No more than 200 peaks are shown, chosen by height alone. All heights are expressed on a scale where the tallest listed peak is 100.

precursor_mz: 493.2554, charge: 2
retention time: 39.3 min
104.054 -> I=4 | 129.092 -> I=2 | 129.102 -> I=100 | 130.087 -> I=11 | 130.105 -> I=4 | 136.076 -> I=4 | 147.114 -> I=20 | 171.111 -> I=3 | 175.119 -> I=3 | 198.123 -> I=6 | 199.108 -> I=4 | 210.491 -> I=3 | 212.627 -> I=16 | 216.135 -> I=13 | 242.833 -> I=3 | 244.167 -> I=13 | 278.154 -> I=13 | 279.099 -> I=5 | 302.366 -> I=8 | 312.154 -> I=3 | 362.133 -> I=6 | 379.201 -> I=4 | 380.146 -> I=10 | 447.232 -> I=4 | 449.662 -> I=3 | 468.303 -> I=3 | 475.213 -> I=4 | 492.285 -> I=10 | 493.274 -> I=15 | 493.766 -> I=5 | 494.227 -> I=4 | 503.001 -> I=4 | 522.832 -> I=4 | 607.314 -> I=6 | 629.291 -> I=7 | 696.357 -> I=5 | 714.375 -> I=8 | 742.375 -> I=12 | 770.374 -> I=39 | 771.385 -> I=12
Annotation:
- 104.05: Imm-M
- 129.10: y1-H2O
- 130.09: y1-NH3
- 130.11: y1-H2O 13C
- 136.08: Imm-Y
- 147.11: y1
- 198.12: b2-H2O
- 199.11: b2-NH3
- 216.14: b2
- 278.15: y2
- 362.13: int. YDT-H2O
- 379.20: b3
- 380.15: int. YDT
- 607.31: y5
- 770.37: y6
- 771.39: y6 13C
Candidates, best first:
1. SKYDTIMK (confidence 98%)
Modified residues: none
Monoisotopic mass: 984.4950 Da
Mass error: +1.2 ppm
Intensity explained: 63%
Bond coverage: 4 of 7
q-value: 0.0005
Precursor neutral mass: 984.496 Da
Order taken from the database: S1-K2, D4-I6

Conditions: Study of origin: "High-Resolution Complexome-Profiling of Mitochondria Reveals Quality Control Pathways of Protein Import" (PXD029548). The sample derives from Saccharomyces cerevisiae. Conditions of this sample: material: isolated mitochondria; extract: digitonin-solubilised protein complexes, blue native gel slice; fraction: gel slice 113. Digestion enzyme: trypsin. The experiment used Orbitrap Exploris 480 as its mass spectrometer.